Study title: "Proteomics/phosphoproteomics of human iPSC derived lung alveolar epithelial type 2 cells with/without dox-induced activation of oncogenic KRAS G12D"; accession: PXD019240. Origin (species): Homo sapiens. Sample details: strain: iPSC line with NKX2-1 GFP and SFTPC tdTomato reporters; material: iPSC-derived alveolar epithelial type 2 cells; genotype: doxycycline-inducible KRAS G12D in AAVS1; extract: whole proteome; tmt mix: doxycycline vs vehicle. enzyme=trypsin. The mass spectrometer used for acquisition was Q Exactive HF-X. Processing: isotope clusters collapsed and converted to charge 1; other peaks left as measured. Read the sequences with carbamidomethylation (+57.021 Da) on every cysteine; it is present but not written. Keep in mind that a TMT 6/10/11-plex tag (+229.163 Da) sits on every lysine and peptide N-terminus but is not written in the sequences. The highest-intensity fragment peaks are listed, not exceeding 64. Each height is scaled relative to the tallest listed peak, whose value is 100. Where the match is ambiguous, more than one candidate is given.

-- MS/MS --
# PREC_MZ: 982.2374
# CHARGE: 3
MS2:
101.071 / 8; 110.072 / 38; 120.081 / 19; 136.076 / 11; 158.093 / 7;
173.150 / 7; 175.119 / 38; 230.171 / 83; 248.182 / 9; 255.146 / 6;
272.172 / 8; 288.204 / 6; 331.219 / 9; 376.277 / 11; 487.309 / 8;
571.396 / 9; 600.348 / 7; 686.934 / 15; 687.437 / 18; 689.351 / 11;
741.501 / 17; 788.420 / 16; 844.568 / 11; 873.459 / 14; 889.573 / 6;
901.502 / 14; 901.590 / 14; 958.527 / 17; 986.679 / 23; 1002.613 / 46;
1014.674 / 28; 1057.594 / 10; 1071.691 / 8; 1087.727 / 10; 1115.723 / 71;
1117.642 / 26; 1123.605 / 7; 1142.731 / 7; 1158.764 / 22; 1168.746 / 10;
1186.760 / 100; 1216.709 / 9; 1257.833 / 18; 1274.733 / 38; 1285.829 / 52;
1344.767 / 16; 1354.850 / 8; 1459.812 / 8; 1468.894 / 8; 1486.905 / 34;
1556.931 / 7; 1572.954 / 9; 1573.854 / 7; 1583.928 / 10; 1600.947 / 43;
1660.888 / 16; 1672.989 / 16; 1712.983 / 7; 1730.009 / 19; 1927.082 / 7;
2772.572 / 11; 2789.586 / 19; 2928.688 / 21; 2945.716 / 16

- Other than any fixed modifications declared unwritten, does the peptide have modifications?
  No.

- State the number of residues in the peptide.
  A total of 25 residues.

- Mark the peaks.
  120.081 -> immonium F, 158.093 -> y(1)-NH3, 175.119 -> y(1), 230.171 -> whole tag, 288.204 -> y(2), 331.219 -> b(1), 487.309 -> b(3), 571.396 -> y(5), 600.348 -> y(11)-NH3²⁺, 686.934 -> b(10)²⁺, 687.437 -> b(10)²⁺+i, 741.501 -> y(7), 844.568 -> b(4), 901.590 -> b(5), 986.679 -> a(6), 1002.613 -> y(9), 1014.674 -> b(6), 1087.727 -> a(7), 1115.723 -> b(7), 1117.642 -> y(10), 1158.764 -> a(8), 1168.746 -> b(8)-H2O, 1186.760 -> b(8), 1216.709 -> y(11), 1257.833 -> a(9), 1285.829 -> b(9), 1344.767 -> y(13), 1354.850 -> b(10)-H2O, 1468.894 -> b(11)-H2O, 1486.905 -> b(11), 1572.954 -> a(12), 1583.928 -> b(12)-NH3, 1600.947 -> b(12)

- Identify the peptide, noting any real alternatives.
  TGVKGLTAVSNNAGVDNFGLGLLLR - 0.99

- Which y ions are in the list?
  y1, y2, y5, y7, y9, y10, y11 and y13.

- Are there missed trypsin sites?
  Missed cleavage count: 1; located after K4.

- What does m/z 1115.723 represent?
  The signal at m/z 1115.723 corresponds to b(7), namely the first 7 residues (TGVKGLT), charge 1+.

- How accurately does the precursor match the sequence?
  The computed m/z is 982.2377; the error is therefore -0.3 ppm.